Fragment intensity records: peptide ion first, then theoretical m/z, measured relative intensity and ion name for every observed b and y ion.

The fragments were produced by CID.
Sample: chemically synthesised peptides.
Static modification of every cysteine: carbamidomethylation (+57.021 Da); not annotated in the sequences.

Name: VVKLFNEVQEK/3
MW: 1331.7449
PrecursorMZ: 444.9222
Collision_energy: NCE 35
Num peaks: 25
147.11 100 y1
199.14 40 b2
202.61 30 y3^2
252.14 80 y4^2
276.16 100 y2
294.20 120 b5^2
316.67 50 y5^2
327.24 300 b3
351.22 250 b6^2
373.69 519 y6^2
404.21 829 y3
415.74 689 b7^2
440.32 20 b4
465.28 150 b8^2
503.28 999 y4
529.31 60 b9^2
567.81 50 y9^2
587.39 549 b5
593.83 150 b10^2
617.35 30 y10^2
632.33 370 y5
701.43 110 b6
746.37 160 y6
830.48 130 b7
929.55 10 b8

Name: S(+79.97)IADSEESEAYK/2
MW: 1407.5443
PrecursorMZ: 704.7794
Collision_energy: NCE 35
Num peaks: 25
281.09 260 b2
310.18 170 y2
352.13 300 b3
363.67 10 y6^2
381.21 330 y3
428.19 20 y7^2
467.15 230 b4
471.71 20 y8^2
510.26 180 y4
529.22 30 y9^2
554.19 190 b5
564.74 190 y10^2
597.29 639 y5
621.28 40 y11^2
683.23 90 b6
726.33 450 y6
812.27 80 b7
855.37 380 y7
899.30 10 b8
942.41 699 y8
1028.35 60 b9
1057.43 799 y9
1099.38 50 b10
1128.47 999 y10
1262.45 150 b11

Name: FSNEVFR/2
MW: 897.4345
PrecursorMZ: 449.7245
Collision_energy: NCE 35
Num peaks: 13
175.12 70 y1
235.11 310 b2
322.19 250 y2
332.67 110 y5^2
349.15 70 b3
376.19 30 y6^2
421.26 350 y3
478.19 140 b4
550.30 190 y4
577.26 90 b5
664.34 999 y5
724.33 40 b6
751.37 270 y6

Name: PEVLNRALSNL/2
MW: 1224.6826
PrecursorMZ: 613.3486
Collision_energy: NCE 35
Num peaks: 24
227.10 150 b2
246.14 50 y2
326.17 140 b3
333.18 120 y3
355.20 10 b6^2
390.72 30 b7^2
439.26 50 b4
446.26 50 y4
447.26 120 b8^2
490.78 80 b9^2
500.30 20 y9^2
517.30 30 y5
547.80 999 b10^2
553.30 20 b5
673.40 50 y6
709.40 100 b6
780.44 130 b7
787.44 180 y7
893.52 519 b8
900.53 190 y8
980.55 130 b9
999.59 230 y9
1094.60 10 b10
1128.64 30 y10